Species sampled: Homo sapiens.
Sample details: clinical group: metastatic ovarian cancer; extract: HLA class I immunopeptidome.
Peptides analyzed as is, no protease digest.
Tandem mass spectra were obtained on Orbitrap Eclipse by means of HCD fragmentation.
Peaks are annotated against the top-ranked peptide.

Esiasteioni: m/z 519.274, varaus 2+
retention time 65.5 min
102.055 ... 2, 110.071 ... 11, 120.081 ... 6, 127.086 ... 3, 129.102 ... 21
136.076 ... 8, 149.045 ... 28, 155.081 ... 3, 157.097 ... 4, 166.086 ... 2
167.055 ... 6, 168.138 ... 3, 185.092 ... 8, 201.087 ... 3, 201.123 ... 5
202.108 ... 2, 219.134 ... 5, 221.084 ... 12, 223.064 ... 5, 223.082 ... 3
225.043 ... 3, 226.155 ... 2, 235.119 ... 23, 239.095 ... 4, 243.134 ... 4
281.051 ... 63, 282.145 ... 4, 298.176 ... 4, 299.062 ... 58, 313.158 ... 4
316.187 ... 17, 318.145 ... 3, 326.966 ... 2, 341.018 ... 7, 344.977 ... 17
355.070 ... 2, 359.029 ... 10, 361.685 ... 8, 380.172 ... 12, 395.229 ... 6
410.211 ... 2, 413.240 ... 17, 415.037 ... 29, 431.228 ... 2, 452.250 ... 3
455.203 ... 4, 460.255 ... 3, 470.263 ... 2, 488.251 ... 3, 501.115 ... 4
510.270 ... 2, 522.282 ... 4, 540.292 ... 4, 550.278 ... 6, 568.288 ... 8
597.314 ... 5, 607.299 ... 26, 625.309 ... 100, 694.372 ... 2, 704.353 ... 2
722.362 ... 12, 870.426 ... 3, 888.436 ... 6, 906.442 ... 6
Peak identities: 219.134 = y2, 316.187 = y3, 413.240 = y4, 470.263 = y5, 235.119 = b2, 455.203 = b4, 568.288 = b5, 625.309 = b6, 313.158 = b6^2+, 722.362 = b7, 361.685 = b7^2+, 410.211 = b8^2+, 906.442 = b9, 201.123 = y2-H2O, 298.176 = y3-H2O, 395.229 = y4-H2O, 452.250 = y5-H2O, 380.172 = b3-H2O, 550.278 = b5-H2O, 607.299 = b6-H2O, 704.353 = b7-H2O, 888.436 = b9-H2O, 540.292 = a5, 597.314 = a6, 694.372 = a7, 510.270 = parent-H2O^2+, 127.086 = internal GP-CO, 155.081 = internal GP, 157.097 = internal PS-CO, 185.092 = internal PS, 282.145 = internal PPS, 318.145 = internal PYG, 431.228 = internal PYGL, 488.251 = internal PYGLG, 110.071 = immonium H, 136.076 = immonium Y
Candidate sequences:
1) HPYGLGPPSL [99%]
Modified residues: none | Calculated mass: 1036.5342 Da | Bond coverage: 7 of 9 | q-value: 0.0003 | Protein match: Trinucleotide repeat-containing gene 18 protein (TNRC18, O15417) | Protein positions: 818-827 | Organism: Homo sapiens | Observed mass: 1036.533 Da | Residues the ladder does not order: H1-P2, Y3-G4